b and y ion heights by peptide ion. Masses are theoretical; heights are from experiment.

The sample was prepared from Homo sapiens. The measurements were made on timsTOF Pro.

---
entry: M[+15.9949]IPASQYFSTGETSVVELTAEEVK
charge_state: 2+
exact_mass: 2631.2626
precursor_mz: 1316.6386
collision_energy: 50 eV
peak_mz: [516.2487, 789.4352, 807.3705, 918.4778, 954.4390, 1017.5463, 1142.5187, 1328.5828, 1433.7369]
I: [54.10, 75.29, 28.25, 100.00, 23.54, 61.18, 29.42, 29.42, 64.70]
annotation: ["b5", "y7", "b7", "y8", "b8", "y9", "b10", "b12", "y13"]

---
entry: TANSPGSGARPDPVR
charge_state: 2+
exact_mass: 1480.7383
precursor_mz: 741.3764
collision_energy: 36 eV
peak_mz: [371.2401, 374.1670, 471.2198, 486.2671, 583.3198, 672.2947, 743.3318, 867.4796, 899.4330, 954.5115, 996.4857, 1108.5858, 1111.5127, 1307.6339]
I: [100.00, 2.98, 11.00, 8.21, 12.31, 1.87, 21.83, 5.97, 9.52, 8.58, 3.73, 6.16, 11.00, 6.53]
annotation: ["y3", "b4", "b5", "y4", "y5", "b8", "b9", "y8", "b10", "y9", "b11", "y11", "b12", "b14"]

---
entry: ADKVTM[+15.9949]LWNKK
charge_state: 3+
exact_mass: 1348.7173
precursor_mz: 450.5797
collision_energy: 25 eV
peak_mz: [389.2507, 414.2347, 468.7522, 515.2824, 518.2864, 575.3300, 582.3339, 602.3132, 639.8474, 662.3178, 688.4141, 775.4019, 835.4495, 936.4971]
I: [56.20, 73.34, 51.42, 49.51, 100.00, 59.03, 60.94, 23.80, 78.08, 86.67, 91.41, 22.85, 57.13, 10.47]
annotation: ["y3", "b4", "y7++", "b5", "y8++", "y4", "y9++", "b10++", "y10++", "b6", "y5", "b7", "y6", "y7"]

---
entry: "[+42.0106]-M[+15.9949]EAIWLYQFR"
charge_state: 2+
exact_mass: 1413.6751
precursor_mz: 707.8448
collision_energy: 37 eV
peak_mz: [190.0532, 319.0958, 322.1874, 390.1329, 450.2459, 503.2170, 613.3093, 689.2963, 726.3933, 912.4727, 1025.5568, 1096.5939, 1225.6365]
I: [41.72, 100.00, 54.35, 70.85, 50.39, 51.95, 50.39, 46.46, 74.02, 42.53, 53.56, 40.94, 33.08]
annotation: ["b1", "b2", "y2", "b3", "y3", "b4", "y4", "b5", "y5", "y6", "y7", "y8", "y9"]

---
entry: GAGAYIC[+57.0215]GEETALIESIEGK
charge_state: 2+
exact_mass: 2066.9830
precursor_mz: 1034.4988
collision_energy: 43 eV
peak_mz: [257.1244, 333.1768, 420.1878, 446.2609, 533.2719, 533.2930, 662.3356, 693.3025, 750.3239, 775.4196, 879.3665, 888.5037, 959.5408, 1008.4091, 1060.5885, 1109.4568, 1180.4939, 1189.6311, 1293.5780, 1375.6951, 1406.6620, 1535.7046, 1535.7257, 1648.8098]
I: [18.85, 68.60, 56.01, 32.47, 100.00, 58.64, 39.79, 52.88, 23.56, 42.41, 30.88, 22.51, 12.04, 30.37, 18.85, 5.24, 5.24, 11.52, 5.76, 10.99, 12.04, 38.21, 21.46, 18.85]
annotation: ["b4", "y3", "b5", "y4", "b6", "y5", "y6", "b7", "b8", "y7", "b9", "y8", "y9", "b10", "y10", "b11", "b12", "y11", "b13", "y13", "b14", "b15", "y14", "y15"]

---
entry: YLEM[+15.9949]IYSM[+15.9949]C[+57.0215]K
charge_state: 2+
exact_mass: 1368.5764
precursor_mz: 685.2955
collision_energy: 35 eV
peak_mz: [277.1547, 307.1435, 406.1973, 454.1789, 541.2109, 553.2327, 666.3167, 704.2742, 817.3583, 964.3937, 1093.4363, 1206.5204, 1223.4781]
I: [36.60, 76.46, 64.06, 66.02, 54.88, 60.79, 18.96, 100.00, 16.35, 29.42, 22.22, 16.99, 7.84]
annotation: ["b2", "y2", "b3", "y3", "y4", "b4", "b5", "y5", "y6", "y7", "y8", "y9", "b9"]

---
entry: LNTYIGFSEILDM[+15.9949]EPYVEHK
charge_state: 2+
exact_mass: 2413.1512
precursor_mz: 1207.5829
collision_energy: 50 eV
peak_mz: [284.1717, 329.1819, 413.2143, 492.2453, 512.2827, 605.3293, 662.3508, 772.3988, 809.4192, 896.4512, 901.4414, 1048.4768, 1138.5779, 1163.5038, 1389.6719]
I: [54.98, 52.49, 60.01, 83.74, 97.51, 64.99, 67.48, 76.27, 32.50, 57.52, 30.00, 100.00, 57.52, 15.00, 58.74]
annotation: ["y2", "b3", "y3", "b4", "y4", "b5", "b6", "y6", "b7", "b8", "y7", "y8", "b10", "y9", "y11"]

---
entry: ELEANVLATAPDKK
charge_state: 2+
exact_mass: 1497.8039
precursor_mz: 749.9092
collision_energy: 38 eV
peak_mz: [243.1339, 275.2078, 372.1765, 390.2347, 443.2137, 487.2875, 557.2566, 558.3246, 656.3250, 659.3723, 730.4094, 769.4091, 840.4462, 843.4935, 941.4938, 942.5619, 1056.6047, 1127.6418, 1256.6844]
I: [18.49, 26.59, 39.31, 18.21, 18.79, 69.38, 11.27, 22.25, 21.09, 23.41, 100.00, 11.27, 6.65, 60.40, 3.18, 13.87, 17.63, 8.09, 8.96]
annotation: ["b2", "y2", "b3", "y3", "b4", "y4", "b5", "y5", "b6", "y6", "y7", "b7", "b8", "y8", "b9", "y9", "y10", "y11", "y12"]